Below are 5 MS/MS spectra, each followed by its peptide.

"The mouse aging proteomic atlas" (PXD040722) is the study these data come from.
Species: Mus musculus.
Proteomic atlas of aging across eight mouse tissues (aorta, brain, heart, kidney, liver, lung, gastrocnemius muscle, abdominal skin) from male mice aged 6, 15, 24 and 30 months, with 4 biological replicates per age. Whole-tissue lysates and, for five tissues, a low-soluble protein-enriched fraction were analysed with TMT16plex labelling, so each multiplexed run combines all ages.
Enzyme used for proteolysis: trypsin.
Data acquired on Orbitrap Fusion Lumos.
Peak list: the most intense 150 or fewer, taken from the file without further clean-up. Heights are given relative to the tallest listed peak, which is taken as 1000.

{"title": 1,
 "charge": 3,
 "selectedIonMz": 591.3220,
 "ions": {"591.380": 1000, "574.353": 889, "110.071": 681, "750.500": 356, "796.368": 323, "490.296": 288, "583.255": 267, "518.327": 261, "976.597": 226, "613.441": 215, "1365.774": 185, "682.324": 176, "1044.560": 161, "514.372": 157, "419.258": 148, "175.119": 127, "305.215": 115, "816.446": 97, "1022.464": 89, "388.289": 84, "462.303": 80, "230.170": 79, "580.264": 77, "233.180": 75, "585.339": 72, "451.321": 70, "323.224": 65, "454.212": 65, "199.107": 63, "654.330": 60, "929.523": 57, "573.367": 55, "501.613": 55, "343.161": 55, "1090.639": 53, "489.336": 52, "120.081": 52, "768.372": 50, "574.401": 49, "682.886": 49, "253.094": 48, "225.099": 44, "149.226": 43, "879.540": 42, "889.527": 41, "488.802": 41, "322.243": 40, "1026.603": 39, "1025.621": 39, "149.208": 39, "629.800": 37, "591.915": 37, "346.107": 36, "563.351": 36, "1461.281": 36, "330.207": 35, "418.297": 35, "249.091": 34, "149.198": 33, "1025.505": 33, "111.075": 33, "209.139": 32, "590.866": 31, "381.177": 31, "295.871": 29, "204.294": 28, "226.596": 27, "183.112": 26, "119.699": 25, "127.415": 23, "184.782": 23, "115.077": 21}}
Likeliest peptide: [+304.2071]-C[+45.9877]EVNPEHVILLR (probable)
From protein: Protein cordon-bleu (Cobl, Q5NBX1); Protein's organism: Mus musculus
Ion assignments: y1 (175.119); y4 (514.372); y5 (613.441); y6 (750.500); y7 (879.540); y8 (976.597); y8^2 (488.802); y9 (1090.639); b1 (454.212); b2 (583.255); b3 (682.324); b4 (796.368); b6 (1022.464); b7^2 (580.264); b8^2 (629.800); a3 (654.330); a4 (768.372); internal EVN (343.161); imm(H) (110.071); cleaved tag (305.215); imm(H) M+1 (111.075)

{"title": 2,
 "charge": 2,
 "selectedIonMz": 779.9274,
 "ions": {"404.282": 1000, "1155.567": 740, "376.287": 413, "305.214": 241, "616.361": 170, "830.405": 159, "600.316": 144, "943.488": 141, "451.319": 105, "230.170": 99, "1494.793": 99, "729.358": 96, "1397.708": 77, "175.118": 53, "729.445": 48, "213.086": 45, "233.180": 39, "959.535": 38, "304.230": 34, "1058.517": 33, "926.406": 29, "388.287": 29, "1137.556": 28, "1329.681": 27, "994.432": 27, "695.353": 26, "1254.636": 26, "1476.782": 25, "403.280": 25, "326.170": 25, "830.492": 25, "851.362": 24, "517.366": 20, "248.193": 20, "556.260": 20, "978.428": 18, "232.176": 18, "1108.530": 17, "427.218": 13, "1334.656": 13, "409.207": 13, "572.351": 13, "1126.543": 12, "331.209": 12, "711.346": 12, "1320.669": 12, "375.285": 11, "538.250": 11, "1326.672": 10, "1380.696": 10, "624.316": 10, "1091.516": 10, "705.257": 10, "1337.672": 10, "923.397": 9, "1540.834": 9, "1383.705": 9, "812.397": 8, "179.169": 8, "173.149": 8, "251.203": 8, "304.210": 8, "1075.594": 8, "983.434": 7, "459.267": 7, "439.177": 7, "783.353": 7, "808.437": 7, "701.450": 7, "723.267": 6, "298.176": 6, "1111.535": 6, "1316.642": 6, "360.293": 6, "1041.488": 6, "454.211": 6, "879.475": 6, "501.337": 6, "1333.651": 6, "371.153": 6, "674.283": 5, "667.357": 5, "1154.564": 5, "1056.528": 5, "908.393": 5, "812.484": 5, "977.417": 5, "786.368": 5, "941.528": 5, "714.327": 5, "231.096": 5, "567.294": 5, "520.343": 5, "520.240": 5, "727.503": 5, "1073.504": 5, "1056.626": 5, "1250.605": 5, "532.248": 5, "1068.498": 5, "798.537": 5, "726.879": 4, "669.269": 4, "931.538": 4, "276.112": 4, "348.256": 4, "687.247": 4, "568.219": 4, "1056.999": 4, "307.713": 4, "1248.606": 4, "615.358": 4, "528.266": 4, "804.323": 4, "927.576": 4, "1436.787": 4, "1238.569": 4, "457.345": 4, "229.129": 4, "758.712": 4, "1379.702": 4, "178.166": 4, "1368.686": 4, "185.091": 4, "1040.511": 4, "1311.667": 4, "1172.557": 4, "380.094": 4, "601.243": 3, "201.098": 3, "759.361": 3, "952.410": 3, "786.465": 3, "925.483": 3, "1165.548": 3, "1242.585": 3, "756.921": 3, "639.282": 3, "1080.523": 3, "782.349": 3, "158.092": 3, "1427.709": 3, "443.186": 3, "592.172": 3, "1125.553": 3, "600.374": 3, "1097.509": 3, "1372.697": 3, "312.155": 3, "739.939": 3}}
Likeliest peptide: [+304.2071]-VPDITEC[+45.9877]K[+304.2071] (probable)
From protein: NADH dehydrogenase [ubiquinone] 1 beta subcomplex subunit 10 (Ndufb10, Q9DCS9); Protein's organism: Mus musculus
Ion assignments: y1 (451.319); y2 (600.316); y3 (729.358); y4 (830.405); y5 (943.488); y6 (1058.517); y7 (1155.567); b1 (404.282); b2 (501.337); b3 (616.361); b4 (729.445); b5 (830.492); b6 (959.535); b7 (1108.530); y3-H2O (711.346); y4-H2O (812.397); y5-H2O (925.483); y6-H2O (1040.511); y6-NH3 (1041.488); y7-H2O (1137.556); b5-H2O (812.484); b6-H2O (941.528); a1 (376.287); a4 (701.450); a6 (931.538); internal PD-CO (185.091); internal PD (213.086); internal TE (231.096); internal PDI (326.170); internal TEC[+45.9877] (380.094); internal PDIT (427.218); internal PDITE (556.260); internal PDITEC[+45.9877] (705.257); cleaved tag (305.214)

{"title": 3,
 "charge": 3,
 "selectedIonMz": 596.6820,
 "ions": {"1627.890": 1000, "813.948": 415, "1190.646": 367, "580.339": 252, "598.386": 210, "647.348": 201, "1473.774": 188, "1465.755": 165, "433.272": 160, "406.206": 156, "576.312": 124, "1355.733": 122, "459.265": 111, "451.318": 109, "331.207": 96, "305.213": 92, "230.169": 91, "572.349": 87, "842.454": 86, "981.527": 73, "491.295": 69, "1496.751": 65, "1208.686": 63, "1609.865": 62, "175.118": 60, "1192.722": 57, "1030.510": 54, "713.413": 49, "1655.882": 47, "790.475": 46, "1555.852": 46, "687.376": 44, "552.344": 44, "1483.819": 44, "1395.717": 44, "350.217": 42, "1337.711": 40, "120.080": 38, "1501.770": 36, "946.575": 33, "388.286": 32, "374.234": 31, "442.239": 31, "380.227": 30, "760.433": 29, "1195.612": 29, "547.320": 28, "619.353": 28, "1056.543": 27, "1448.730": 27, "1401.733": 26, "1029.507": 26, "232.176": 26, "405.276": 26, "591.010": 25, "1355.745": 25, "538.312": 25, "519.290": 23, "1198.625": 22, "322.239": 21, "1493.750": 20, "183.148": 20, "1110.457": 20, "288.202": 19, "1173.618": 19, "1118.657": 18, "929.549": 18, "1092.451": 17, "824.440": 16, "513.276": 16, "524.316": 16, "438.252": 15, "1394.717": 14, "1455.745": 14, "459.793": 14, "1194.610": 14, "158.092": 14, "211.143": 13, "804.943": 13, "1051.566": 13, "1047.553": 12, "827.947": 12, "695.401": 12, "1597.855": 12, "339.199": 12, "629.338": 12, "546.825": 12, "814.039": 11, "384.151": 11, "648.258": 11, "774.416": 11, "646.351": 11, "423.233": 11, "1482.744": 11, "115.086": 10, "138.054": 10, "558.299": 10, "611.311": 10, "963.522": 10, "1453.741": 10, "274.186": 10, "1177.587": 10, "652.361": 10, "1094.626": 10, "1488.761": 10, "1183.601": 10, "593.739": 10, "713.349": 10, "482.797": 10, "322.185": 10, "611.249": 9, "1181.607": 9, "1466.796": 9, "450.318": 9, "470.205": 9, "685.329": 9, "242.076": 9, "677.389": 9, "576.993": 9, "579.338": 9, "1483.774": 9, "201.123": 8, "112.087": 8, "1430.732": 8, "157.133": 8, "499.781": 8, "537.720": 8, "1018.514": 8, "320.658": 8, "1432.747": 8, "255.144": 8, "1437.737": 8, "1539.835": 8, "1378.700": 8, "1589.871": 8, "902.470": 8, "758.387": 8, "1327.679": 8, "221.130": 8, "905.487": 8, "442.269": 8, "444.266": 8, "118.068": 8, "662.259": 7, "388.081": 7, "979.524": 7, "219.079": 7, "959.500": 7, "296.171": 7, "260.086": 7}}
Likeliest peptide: (tmtpro)-QFPIREDFK(tmtpro) (secure)
Formula: C71[13C]14H132N16[15N]4O21; Precursor mass error: +0.8 ppm; Intensity explained: 28%; From protein: Heparin cofactor 2 (Serpind1, P49182); Protein's organism: Mus musculus
Ion assignments: y1 (451.318); y2 (598.386); y3 (713.413); y4 (842.454); y5^2 (499.781); y7 (1208.686); b1 (433.272); b2 (580.339); b3 (677.389); b4 (790.475); b5 (946.575); b6^2 (538.312); b7 (1190.646); b8 (1337.711); y3-H2O (695.401); y4-H2O (824.440); y5-NH3 (981.527); y6-H2O^2 (547.320); b5-NH3 (929.549); b7-NH3 (1173.618); a1 (405.276); a2 (552.344); internal PIRED (611.311); imm(R-NH3) (112.087); imm(F) (120.080); cleaved tag (305.213)

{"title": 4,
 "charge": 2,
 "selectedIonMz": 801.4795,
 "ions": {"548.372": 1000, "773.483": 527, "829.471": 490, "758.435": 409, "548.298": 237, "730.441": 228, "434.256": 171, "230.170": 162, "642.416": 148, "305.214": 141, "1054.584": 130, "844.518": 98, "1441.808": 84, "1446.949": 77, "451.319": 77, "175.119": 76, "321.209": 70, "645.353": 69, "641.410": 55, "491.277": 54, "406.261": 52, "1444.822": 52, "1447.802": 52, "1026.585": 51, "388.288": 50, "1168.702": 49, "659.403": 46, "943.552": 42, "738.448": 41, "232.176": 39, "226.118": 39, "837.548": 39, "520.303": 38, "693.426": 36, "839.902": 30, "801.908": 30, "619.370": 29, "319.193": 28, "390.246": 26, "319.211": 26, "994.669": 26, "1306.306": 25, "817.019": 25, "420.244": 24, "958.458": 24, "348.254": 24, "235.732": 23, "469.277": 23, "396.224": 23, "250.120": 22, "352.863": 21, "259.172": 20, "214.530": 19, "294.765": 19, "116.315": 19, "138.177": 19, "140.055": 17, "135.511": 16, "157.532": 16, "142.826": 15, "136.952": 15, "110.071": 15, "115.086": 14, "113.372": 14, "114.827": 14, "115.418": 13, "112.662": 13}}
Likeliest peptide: (tmtpro)-EGGPLAPQPK(tmtpro) (secure)
Formula: C60[13C]14H122N14[15N]4O20; Precursor mass error: +0.7 ppm; Intensity explained: 70%; From protein: Inactive rhomboid protein 1 (Rhbdf1, Q6PIX5); Protein's organism: Mus musculus
Ion assignments: y1 (451.319); y2 (548.372); y4 (773.483); y5 (844.518); y9 (1168.702); b1 (434.256); b2 (491.277); b3 (548.298); b4 (645.353); b5 (758.435); b6 (829.471); b8 (1054.584); y3-NH3 (659.403); a1 (406.261); a3 (520.303); a5 (730.441); a8 (1026.585); internal PQ (226.118); cleaved tag (305.214)

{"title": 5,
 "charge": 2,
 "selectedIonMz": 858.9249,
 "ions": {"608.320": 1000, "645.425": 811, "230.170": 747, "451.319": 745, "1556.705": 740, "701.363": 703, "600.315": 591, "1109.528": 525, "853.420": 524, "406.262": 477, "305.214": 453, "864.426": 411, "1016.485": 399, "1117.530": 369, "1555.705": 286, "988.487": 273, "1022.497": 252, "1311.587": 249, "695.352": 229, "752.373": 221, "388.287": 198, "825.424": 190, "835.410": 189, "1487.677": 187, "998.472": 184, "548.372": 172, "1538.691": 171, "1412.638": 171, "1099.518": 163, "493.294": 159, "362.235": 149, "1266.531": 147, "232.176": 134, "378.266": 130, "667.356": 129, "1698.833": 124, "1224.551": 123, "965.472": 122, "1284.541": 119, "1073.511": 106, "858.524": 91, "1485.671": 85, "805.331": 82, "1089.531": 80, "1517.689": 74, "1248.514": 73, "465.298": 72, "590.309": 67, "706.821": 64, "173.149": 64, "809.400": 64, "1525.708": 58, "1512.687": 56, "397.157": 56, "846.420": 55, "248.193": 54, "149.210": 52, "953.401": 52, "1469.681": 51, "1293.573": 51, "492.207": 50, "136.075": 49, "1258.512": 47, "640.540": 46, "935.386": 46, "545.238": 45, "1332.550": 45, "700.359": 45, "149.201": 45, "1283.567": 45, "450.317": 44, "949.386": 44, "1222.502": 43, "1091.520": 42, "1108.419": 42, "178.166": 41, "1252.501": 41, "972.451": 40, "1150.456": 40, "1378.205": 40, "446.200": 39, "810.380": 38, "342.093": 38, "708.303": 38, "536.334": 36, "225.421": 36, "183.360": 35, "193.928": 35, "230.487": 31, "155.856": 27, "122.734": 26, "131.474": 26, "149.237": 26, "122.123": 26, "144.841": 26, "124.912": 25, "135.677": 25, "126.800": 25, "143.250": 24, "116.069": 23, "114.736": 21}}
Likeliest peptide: [+304.2071]-TSDSGTYTC[+45.9877]K[+304.2071] (probable)
From protein: Titin (Ttn, A2ASS6); Protein's organism: Mus musculus
Ion assignments: y1 (451.319); y2 (600.315); y3 (701.363); y4 (864.426); y5 (965.472); y6 (1022.497); y7 (1109.528); y8 (1224.551); y9 (1311.587); b1 (406.262); b2 (493.294); b3 (608.320); b4 (695.352); b5 (752.373); b6 (853.420); b7 (1016.485); b8 (1117.530); b9 (1266.531); y4-H2O (846.420); y7-H2O (1091.520); y9-H2O (1293.573); b3-H2O (590.309); b6-H2O (835.410); b7-H2O (998.472); b8-H2O (1099.518); b9-H2O (1248.514); a1 (378.266); a2 (465.298); a4 (667.356); a6 (825.424); a7 (988.487); a8 (1089.531); imm(Y) (136.075); cleaved tag (305.214)